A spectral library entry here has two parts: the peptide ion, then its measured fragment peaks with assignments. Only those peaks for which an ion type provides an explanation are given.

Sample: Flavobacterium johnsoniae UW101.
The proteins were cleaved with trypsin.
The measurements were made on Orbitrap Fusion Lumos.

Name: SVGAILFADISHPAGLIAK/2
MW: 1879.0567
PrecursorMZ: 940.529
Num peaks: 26
159.112 27 a2
187.107 17 b2
218.149 16 y2
226.117 17 b3-H2O
242.149 24 int. GAI
244.128 58 b3
287.170 22 a4
297.154 34 b4-H2O
315.165 74 b4
331.232 10 y3
339.201 26 int. PAGL
355.231 10 int. GAIL
400.253 16 a5
410.237 40 b5-H2O
428.248 21 b5
452.284 18 int. PAGLI
501.336 9 y5
523.320 20 b6-H2O
669.424 100 y7
806.481 14 y8
893.512 29 y9
1006.593 20 y10
1121.620 26 y11
1192.657 46 y12
1339.723 53 y13
1452.804 30 y14
Probability correct: 99%

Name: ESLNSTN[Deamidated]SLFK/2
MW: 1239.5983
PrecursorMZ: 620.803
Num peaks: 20
120.080 45 imm. F
129.101 100 y1-H2O
130.085 29 y1-NH3
147.112 62 y1
189.086 23 a2
199.070 38 b2-H2O
217.081 20 b2
228.133 28 int. LN
294.180 49 y2
312.154 16 b3-H2O
407.263 25 y3
426.196 11 b4-H2O
494.295 65 y4
609.322 57 y5
710.368 58 y6
779.384 14 y7-H2O
797.401 71 y7
894.418 47 y8-NH3
911.443 58 y8
1024.524 18 y9
Probability correct: 99%

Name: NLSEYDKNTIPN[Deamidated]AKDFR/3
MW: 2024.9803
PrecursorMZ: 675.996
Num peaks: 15
175.118 16 y1
200.138 50 a2
228.133 18 b2
322.186 59 y2
424.714 12 y7++
437.211 8 y3
524.234 6 b9-H2O++
636.344 45 y5
734.345 7 y6-NH3
751.369 28 y6
830.411 13 y7-H2O
848.421 100 y7
1047.462 8 b9-H2O
1065.483 11 b9
1066.482 11 b9 iso1
Probability correct: 98%

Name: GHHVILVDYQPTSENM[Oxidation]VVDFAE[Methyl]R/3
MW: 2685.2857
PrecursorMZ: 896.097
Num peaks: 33
175.118 29 y1
195.086 13 b2
237.133 18 int. HV
292.128 15 int. YQ
314.135 48 b3-H2O
318.176 13 y2
332.145 47 b3
389.214 17 y3
431.213 62 b4
436.240 13 b8++
463.301 12 int. HVIL
516.302 11 a5
536.280 100 y4
544.296 63 b5
651.307 53 y5
657.379 51 b6
750.374 60 y6
756.448 50 b7
849.443 46 y7
871.473 49 b8
932.475 21 y8-CH4SO
996.473 12 y8
1034.538 19 b9
1046.521 37 y9-CH4SO
1110.524 16 y9
1162.590 25 b10
1175.561 27 y10-CH4SO
1262.593 33 y11-CH4SO
1326.591 19 y11
1363.635 15 y12-CH4SO
1427.634 13 y12
1460.690 66 y13-CH4SO
1524.695 22 y13
Probability correct: 90%

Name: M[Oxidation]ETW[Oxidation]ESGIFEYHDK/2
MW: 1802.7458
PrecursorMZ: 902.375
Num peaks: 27
213.086 41 b2-CH4SO
249.089 44 a2
253.092 48 int. HD
259.073 54 b2-H2O
262.138 36 y2
277.084 100 b2
277.117 13 int. FE
286.118 23 int. TW[Oxidation]-H2O
301.128 32 int. YH
304.128 19 int. TW[Oxidation]
314.134 24 b3-CH4SO
360.121 19 b3-H2O
378.131 37 b3
381.186 17 y3-H2O
399.197 99 y3
416.155 25 int. YHD
562.260 68 y4
673.291 12 y5-H2O
691.302 29 y5
838.369 61 y6
951.450 12 y7
1008.473 34 y8
1095.505 69 y9
1206.537 18 y10-H2O
1224.545 36 y10
1408.609 32 y11-H2O
1527.666 13 y12
Probability correct: 90%